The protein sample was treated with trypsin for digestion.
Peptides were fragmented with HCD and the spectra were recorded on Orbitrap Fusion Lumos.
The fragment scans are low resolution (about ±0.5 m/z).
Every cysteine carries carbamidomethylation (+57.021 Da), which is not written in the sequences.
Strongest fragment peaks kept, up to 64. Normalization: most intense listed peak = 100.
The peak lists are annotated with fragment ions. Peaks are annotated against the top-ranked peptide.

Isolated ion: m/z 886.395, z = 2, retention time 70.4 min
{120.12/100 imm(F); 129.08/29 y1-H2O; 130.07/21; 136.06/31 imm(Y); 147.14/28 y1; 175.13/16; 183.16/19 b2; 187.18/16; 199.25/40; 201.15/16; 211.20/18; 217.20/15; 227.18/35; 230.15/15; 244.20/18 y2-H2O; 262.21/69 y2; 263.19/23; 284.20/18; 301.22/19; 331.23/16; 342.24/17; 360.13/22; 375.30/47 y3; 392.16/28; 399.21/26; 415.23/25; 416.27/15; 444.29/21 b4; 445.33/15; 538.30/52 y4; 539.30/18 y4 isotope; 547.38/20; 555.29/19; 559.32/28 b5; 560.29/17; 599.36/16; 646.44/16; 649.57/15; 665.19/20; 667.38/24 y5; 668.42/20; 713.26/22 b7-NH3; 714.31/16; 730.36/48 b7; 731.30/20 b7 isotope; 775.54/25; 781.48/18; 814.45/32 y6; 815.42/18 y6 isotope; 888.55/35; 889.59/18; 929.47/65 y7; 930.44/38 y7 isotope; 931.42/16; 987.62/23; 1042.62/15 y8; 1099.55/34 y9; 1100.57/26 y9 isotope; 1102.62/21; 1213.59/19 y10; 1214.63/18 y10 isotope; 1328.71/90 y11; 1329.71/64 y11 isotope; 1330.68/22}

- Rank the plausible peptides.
  [Gln->pyro-Glu]-QAFNDNGIDFEYLDK (99%)

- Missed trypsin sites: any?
  Zero missed sites.

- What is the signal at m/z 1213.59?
  For m/z 1213.59, the assignment is y10: the last 10 residues (NGIDFEYLDK), charge 1+.